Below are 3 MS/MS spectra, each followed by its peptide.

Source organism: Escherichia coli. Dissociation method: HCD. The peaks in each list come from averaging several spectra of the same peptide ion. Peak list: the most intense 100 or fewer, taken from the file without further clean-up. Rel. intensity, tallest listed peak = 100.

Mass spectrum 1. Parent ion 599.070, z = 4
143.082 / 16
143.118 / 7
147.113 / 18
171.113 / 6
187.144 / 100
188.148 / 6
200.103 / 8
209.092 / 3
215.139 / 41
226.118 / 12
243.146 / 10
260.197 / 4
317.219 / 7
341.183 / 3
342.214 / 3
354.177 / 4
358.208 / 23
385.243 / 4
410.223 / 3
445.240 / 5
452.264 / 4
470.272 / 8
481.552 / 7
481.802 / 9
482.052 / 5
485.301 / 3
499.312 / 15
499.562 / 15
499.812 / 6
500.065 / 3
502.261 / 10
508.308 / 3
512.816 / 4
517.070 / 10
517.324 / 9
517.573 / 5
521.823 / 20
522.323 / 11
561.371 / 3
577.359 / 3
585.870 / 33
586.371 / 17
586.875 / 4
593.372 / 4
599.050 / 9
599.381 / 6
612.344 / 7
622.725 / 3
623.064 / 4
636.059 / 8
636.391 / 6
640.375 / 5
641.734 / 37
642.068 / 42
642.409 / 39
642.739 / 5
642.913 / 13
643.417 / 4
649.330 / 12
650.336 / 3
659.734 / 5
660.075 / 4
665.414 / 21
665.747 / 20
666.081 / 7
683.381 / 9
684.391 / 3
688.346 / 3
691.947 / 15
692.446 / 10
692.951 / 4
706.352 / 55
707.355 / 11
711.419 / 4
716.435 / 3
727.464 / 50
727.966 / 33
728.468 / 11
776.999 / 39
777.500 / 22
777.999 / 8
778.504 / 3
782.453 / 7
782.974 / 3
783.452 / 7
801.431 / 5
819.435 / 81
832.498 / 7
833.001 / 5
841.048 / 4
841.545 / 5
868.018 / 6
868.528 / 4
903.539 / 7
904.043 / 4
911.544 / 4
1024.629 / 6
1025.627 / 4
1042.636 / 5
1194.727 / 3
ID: AVTDKPSLLM[Oxidation]C[Carbamidomethyl]KTIIGFGSPNK
Match probability: 90%
Ions assigned:
- y8, 819.44
- y7, 706.35
- y3, 358.21
- y1, 147.11
- y6, 649.33
- y7 isotope, 707.36
- y5, 502.26
- y2-H2O, 243.15
- a2, 143.12
- b2, 171.11
- y4, 445.24
- y8-H2O, 801.43
- TIIG internal, 385.24
- y6 isotope, 650.34
- y8^2+, 410.22
- y7-H2O, 688.35
- y3-NH3, 341.18

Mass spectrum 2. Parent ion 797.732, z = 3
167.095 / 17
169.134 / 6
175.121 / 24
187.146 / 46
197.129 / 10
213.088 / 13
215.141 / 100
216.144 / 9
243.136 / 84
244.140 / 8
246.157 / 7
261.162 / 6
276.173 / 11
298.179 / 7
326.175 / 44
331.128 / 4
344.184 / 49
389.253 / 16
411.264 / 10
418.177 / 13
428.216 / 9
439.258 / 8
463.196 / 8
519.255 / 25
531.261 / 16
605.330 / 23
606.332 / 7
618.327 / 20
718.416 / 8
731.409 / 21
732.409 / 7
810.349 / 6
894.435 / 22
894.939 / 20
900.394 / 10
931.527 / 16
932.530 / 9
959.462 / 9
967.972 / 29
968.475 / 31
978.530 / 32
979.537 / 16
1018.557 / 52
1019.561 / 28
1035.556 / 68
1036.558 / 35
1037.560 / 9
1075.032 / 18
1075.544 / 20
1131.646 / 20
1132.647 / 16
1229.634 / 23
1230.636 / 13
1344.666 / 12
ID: IETLFTNDLDH[Carbamidomethyl]GPYISETLR
Match probability: 98%
Ions assigned:
- a2, 215.14
- b2, 243.14
- y9, 1035.56
- b3, 344.18
- b3-H2O, 326.18
- y9 isotope, 1036.56
- y8, 978.53
- y16^2+ isotope, 968.48
- y16^2+, 967.97
- y1, 175.12
- y5, 605.33
- y10, 1229.63
- y15^2+, 894.44
- y15^2+ isotope, 894.94
- y18^2+ isotope, 1075.54
- y18^2+, 1075.03
- y8 isotope, 979.54
- y3, 389.25
- y10 isotope, 1230.64
- y11, 1344.67
- y16-NH3^2+, 959.46
- y9 2nd isotope, 1037.56
- a2 isotope, 216.14
- b4-H2O, 439.26
- b2 isotope, 244.14
- y6, 718.42
- y5 isotope, 606.33
- LF internal, 261.16
- TND internal, 331.13

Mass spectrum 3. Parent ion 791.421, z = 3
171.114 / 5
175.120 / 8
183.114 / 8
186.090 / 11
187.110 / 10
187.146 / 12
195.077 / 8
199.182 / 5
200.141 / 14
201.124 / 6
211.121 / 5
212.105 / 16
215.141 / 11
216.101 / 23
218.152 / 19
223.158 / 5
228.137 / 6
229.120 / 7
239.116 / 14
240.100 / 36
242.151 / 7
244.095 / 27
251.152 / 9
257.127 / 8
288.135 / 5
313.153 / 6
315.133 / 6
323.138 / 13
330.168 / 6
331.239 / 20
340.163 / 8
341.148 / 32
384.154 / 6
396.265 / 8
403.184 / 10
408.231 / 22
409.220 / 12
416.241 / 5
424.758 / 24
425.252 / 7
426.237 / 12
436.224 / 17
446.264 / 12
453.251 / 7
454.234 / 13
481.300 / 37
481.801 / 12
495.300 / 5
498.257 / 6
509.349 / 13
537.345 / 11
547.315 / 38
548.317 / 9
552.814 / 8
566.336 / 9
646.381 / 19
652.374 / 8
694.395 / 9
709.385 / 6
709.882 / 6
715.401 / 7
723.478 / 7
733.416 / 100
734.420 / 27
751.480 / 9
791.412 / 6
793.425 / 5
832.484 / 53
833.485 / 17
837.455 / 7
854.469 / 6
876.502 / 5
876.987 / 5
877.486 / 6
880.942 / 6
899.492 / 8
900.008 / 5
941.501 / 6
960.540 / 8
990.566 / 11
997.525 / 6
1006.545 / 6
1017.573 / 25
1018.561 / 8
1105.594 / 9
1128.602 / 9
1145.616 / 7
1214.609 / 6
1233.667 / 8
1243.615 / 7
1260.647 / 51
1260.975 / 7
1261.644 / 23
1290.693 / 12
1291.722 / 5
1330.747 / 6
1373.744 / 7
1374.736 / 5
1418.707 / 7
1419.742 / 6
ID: QQTILQM[Carbamidomethyl]VIDQGQVSVTDLAK
Match probability: 99%
Ions assigned:
- y7, 733.42
- y8, 832.48
- y12, 1260.65
- y5, 547.32
- b2-NH3, 240.10
- b3-NH3, 341.15
- DQ internal, 244.10
- y7 isotope, 734.42
- y10, 1017.57
- DQ-CO internal, 216.10
- y12 isotope, 1261.64
- y8-NH3^2+, 408.23
- y3, 331.24
- y6, 646.38
- y2, 218.15
- y8 isotope, 833.49
- y2-H2O, 200.14
- b2-H2O, 239.12
- b4-NH3, 454.23
- y4, 446.26
- TI-CO internal, 187.15
- TI internal, 215.14
- QG internal, 186.09
- SVTD internal, 403.18
- VS internal, 187.11
- y11-NH3, 1128.60
- b6-H2O, 694.40
- y5 isotope, 548.32
- b5-H2O, 566.34
- y10 isotope, 1018.56
- y9, 960.54
- b2, 257.13
- b3-H2O, 340.16
- ID internal, 229.12
- y11, 1145.62
- b4-H2O, 453.25
- LQ internal, 242.15
- y7-H2O, 715.40
- y12-NH3, 1243.62
- y13, 1373.74
- TDL internal, 330.17
- y2-NH3, 201.12
- QV internal, 228.14
- y13 isotope, 1374.74
- M[Carbamidomethyl]V internal, 288.14